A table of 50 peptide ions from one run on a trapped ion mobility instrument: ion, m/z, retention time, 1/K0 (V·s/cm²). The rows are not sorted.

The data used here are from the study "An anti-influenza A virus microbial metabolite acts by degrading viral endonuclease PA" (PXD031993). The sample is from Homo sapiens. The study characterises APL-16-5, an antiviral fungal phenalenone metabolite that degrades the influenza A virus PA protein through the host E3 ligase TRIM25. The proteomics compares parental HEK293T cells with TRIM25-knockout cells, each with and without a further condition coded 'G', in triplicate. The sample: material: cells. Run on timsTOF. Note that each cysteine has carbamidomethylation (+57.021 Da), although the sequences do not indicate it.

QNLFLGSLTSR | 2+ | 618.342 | 55.8 min | 0.965
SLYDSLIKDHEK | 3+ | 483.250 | 35.4 min | 0.777
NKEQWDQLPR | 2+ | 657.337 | 25.0 min | 0.972
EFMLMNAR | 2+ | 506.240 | 45.1 min | 0.847
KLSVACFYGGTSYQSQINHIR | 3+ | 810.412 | 44.6 min | 1.079
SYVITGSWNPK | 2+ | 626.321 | 41.8 min | 0.937
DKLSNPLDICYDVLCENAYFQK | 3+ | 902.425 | 77.8 min | 1.019
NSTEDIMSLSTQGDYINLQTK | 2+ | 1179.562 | 63.1 min | 1.292
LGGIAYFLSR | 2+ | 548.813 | 65.6 min | 0.875
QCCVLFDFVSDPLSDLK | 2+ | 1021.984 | 86.4 min | 1.177
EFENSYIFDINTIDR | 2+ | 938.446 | 72.3 min | 1.141
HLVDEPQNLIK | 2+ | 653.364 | 32.5 min | 0.990
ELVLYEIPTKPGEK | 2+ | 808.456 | 48.5 min | 1.089
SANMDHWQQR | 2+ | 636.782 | 10.9 min | 0.952
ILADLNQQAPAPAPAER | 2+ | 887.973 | 37.1 min | 1.127
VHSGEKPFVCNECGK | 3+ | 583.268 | 8.5 min | 0.842
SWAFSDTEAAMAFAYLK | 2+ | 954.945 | 84.2 min | 1.167
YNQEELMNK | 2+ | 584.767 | 17.4 min | 0.902
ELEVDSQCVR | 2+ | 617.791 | 20.9 min | 0.928
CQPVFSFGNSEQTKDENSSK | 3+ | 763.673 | 32.7 min | 0.935
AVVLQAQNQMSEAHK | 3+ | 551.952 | 19.2 min | 0.842
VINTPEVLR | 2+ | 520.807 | 34.6 min | 0.862
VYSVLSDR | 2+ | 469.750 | 26.3 min | 0.845
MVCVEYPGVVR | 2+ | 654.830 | 43.8 min | 0.955
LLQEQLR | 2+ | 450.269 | 21.8 min | 0.827
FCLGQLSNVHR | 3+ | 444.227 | 38.8 min | 0.770
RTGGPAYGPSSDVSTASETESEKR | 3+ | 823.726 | 13.3 min | 1.022
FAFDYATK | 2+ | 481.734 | 39.4 min | 0.843
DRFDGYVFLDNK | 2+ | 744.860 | 50.5 min | 1.014
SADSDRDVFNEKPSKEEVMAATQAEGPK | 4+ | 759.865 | 31.9 min | 0.992
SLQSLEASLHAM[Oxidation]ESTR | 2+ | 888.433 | 41.9 min | 1.141
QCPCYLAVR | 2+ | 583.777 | 28.9 min | 0.925
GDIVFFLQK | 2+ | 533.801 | 65.4 min | 0.873
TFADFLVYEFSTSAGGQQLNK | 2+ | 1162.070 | 85.9 min | 1.286
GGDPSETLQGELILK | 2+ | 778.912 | 54.5 min | 1.045
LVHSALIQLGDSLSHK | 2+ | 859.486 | 44.5 min | 1.191
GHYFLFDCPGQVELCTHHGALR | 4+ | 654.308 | 49.4 min | 0.909
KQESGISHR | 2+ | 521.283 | 0.6 min | 0.847
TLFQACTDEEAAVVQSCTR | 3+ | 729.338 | 48.7 min | 1.001
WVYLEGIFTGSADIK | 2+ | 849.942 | 81.1 min | 1.107
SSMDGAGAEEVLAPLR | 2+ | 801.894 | 53.2 min | 1.016
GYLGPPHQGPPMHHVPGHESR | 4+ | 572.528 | 13.2 min | 0.900
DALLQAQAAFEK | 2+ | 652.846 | 49.6 min | 0.957
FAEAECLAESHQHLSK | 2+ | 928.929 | 21.0 min | 1.189
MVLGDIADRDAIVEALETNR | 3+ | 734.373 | 72.8 min | 0.925
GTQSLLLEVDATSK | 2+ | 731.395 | 50.3 min | 1.029
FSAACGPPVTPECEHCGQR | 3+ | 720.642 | 23.2 min | 0.931
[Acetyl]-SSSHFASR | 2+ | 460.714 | 8.7 min | 0.828
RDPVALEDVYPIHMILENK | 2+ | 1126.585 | 69.9 min | 1.274
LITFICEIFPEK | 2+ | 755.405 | 82.8 min | 1.026